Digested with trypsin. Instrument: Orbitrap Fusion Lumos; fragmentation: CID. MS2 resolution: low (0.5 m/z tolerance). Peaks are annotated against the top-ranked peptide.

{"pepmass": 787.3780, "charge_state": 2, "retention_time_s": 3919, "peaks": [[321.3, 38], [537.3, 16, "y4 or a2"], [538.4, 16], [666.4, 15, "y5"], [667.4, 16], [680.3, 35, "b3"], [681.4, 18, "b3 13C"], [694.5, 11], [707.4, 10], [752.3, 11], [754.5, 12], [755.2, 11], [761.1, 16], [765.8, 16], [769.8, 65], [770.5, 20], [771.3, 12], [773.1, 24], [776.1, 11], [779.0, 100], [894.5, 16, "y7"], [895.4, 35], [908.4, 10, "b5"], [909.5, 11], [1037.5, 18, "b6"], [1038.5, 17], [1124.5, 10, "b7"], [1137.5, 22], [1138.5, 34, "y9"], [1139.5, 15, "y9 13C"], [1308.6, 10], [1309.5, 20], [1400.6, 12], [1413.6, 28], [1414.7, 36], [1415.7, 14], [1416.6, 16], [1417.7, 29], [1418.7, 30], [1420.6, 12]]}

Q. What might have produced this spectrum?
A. [TMTpro]-MEDVEESFQR (confidence 0.99)

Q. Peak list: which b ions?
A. b3, b5, b6 and b7.